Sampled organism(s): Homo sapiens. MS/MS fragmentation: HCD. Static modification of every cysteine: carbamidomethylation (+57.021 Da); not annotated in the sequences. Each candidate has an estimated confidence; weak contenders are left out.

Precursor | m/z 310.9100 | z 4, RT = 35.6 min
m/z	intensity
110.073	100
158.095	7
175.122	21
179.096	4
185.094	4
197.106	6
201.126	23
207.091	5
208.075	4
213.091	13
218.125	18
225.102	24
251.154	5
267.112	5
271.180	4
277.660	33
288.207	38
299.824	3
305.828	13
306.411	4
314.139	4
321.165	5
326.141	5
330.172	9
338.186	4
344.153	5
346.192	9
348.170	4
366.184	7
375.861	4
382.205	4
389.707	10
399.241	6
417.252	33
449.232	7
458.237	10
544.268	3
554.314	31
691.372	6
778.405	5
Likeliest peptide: PDLHSHHELR (very strong, 99%)
Modifications: none | Elemental formula: C53H81N19O16 | Mass error: +0.0 ppm | Protein match: Mothers against decapentaplegic homolog 3 (SMAD3, P84022) | Protein's organism: Homo sapiens | Order not fixed by the main ion series: P1-D2
Annotated peaks: 110.073: imm(H), 288.207: y2, 417.252: y3, 277.660: y4^2, 554.314: y4, 225.102: int(HS), 175.122: y1, 213.091: b2, 305.828: y7^3, 389.707: y6^2, 458.237: y7^2, 346.192: y5^2, 158.095: y1-17, 366.184: int(DLH), 449.232: y7-18^2, 197.106: int(HS-28), 399.241: y3-18, 691.372: y5, 251.154: int(LH), 778.405: y6, 207.091: int(HS-18), 267.112: int(HE), 338.186: int(LHS), 306.411: prec-18^4, 185.094: a2, 271.180: y2-17